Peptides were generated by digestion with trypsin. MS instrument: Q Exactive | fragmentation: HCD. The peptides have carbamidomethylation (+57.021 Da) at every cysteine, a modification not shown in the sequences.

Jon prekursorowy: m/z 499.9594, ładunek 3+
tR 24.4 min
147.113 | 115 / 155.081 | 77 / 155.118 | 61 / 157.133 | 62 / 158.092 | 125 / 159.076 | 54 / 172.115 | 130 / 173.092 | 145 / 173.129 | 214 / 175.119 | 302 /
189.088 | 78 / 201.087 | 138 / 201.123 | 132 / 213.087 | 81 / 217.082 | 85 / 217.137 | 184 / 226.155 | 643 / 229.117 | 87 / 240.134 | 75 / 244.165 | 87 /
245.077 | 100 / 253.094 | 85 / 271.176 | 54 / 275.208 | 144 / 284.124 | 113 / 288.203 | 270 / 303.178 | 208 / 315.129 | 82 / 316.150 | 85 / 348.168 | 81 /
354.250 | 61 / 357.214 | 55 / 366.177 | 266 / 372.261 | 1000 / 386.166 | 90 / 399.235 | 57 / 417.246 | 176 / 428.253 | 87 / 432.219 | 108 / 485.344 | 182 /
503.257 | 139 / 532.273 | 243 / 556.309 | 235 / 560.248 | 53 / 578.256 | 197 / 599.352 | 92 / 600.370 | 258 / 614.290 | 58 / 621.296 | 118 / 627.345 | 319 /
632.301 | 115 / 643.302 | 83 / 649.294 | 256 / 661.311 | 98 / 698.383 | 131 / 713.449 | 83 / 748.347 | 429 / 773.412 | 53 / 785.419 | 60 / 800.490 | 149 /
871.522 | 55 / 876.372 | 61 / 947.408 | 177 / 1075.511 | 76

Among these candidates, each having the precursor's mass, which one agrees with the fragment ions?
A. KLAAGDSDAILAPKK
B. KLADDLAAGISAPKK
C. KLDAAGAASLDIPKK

Option: C; peptide: KLDAAGAASLDIPKK.

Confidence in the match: 99%
Assignments: 147.11 = y1 +K; 275.21 = y2 +K; 372.26 = y3 +P; 485.34 = y4 +I; 600.37 = y5 +D; 713.45 = y6 +L; 800.49 = y7 +S; 871.52 = y8 +A; 357.21 = b3 +KLD; 428.25 = b4 +A; 556.31 = b6 +AG; 627.35 = b7 +A; 698.38 = b8 +A; 785.42 = b9 +S; 354.25 = y3-H2O; 599.35 = a7; 315.13 = int(DAAG); 316.15 = int(SLD)